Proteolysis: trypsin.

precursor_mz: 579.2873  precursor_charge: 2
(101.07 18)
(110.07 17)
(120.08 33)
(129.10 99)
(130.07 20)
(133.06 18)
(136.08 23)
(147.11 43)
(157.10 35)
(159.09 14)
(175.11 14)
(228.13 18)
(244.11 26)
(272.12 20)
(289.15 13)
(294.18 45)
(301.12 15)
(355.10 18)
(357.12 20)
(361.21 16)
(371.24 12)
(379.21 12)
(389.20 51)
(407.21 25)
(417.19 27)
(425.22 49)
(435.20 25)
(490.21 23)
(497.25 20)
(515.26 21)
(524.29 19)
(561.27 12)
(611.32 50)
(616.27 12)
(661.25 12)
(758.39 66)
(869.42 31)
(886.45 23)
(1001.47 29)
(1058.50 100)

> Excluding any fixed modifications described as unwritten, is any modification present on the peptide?
No modification to report.

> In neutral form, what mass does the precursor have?
1156.560 Da, the result of (m/z minus 1.00728) times 2.

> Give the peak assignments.
y1 at 147.11; y2 at 294.18; y3 at 425.22; y4 at 524.29; y5 at 611.32; y6 at 758.39; y7 at 886.45; y8 at 1001.47; y9 at 1058.50; b3 at 272.12; y7-17 at 869.42; b6-18 at 616.27; a2 at 129.10; GDQ internal at 301.12; Q immonium at 101.07; F immonium at 120.08

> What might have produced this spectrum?
VGDQFSVMFK
Estimated confidence: near certain